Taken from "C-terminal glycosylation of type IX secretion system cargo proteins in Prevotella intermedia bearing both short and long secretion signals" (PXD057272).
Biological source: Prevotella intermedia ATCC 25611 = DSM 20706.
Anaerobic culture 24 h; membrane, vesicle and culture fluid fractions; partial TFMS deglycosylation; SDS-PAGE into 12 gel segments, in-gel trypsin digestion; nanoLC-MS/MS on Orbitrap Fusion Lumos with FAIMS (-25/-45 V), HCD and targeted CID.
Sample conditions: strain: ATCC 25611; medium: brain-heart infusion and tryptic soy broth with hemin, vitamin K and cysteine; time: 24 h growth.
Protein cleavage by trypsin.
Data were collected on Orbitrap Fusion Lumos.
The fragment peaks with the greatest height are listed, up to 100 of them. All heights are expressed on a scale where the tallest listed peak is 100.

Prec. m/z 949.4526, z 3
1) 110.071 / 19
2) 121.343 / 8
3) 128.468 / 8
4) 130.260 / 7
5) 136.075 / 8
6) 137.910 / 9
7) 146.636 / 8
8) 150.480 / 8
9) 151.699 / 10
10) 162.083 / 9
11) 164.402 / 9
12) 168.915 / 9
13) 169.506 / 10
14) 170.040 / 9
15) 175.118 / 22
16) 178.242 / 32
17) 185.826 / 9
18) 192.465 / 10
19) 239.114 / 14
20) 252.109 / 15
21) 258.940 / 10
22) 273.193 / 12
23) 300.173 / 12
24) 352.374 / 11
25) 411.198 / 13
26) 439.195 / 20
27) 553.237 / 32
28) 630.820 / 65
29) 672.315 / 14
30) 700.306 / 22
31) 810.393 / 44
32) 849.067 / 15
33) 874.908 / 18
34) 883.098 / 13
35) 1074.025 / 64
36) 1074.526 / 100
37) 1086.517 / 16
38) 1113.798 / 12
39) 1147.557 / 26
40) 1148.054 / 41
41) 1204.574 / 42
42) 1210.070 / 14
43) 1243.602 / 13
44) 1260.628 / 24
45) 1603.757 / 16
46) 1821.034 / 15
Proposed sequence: AETHNFPTTVEPFN[Deamidated]GAATGTGGEIRDR
Probability correct: 90%
Chemical formula: C121H184N36O44; Share of listed intensity explained: 66%; Bonds covered: 7 of 26; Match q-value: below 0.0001; Organism: Prevotella intermedia; Neutral mass: 2845.336 Da; Residues the ladder does not order: A1-H4, P7-V10, P12-N14, G15-D26
Peaks accounted for: 110.071 is imm. H, 175.118 is y1, 239.114 is internal TH, 252.109 is internal HN, 411.198 is a4, 439.195 is b4, 553.237 is b5, 630.820 is y13++, 672.315 is a6, 700.306 is b6, 810.393 is y16++, 874.908 is y17++, 1074.025 is y21++, 1074.526 is y21++ iso1, 1147.557 is y22++, 1148.054 is y22++ iso1, 1204.574 is y23++, 1243.602 is y13-NH3, 1260.628 is y13